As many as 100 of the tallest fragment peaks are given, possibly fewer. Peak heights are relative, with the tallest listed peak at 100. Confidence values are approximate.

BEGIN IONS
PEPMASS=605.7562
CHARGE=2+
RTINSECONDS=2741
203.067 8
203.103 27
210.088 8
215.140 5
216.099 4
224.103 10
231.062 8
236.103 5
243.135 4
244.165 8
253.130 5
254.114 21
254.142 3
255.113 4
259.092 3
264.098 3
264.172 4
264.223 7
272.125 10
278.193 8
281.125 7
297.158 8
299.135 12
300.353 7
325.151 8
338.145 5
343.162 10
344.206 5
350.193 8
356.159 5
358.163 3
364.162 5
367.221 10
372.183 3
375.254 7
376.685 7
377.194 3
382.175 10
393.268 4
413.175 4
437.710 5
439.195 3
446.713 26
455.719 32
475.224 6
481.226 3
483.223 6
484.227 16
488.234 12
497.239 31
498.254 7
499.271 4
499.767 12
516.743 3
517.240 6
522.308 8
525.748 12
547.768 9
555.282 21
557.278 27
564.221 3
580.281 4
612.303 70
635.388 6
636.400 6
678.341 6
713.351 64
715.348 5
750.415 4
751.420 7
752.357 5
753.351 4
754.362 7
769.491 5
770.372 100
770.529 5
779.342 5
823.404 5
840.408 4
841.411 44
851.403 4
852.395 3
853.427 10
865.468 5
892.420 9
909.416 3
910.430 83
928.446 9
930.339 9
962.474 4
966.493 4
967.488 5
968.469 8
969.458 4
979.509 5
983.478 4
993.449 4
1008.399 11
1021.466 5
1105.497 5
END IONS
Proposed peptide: TTS(ph)AGTGGMWR(+6)
Assignment confidence: firm
Elemental formula: C40[13C]6H74N15O19PS
Calculated monoisotopic mass: 1209.4945 Da
Error: +2.8 ppm
From protein: Protein transport protein Sec61 subunit beta (SEC61B, P60468)
Residues: 47-57
Protein's organism: Homo sapiens
Observed mass: 1209.498 Da
Peak identities: [(203.103, "b2"), (216.099, "internal GTG"), (272.125, "b3-H3PO4"), (343.162, "b4-H3PO4"), (350.193, "y2-NH3"), (367.221, "y2"), (376.685, "y7-H2O(2+)"), (455.719, "y9-H3PO4(2+)"), (555.282, "y4"), (612.303, "y5"), (713.351, "y6"), (752.357, "y7-H2O"), (753.351, "y7-NH3"), (770.372, "y7"), (823.404, "y8-H2O"), (841.411, "y8"), (910.430, "y9-H3PO4"), (1008.399, "y9")]

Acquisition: This one is from Homo sapiens. Recorded for this sample: strain: Jurkat (CD22BBz CAR clone) co-incubated with NALM6; material: cells; time: 15 min co-incubation; extract: phosphopeptides (TiO2 and Fe-NTA enrichment); fraction: high pH fraction 6. The peptides come from proteins digested with trypsin. Acquisition: HCD on Q Exactive HF-X.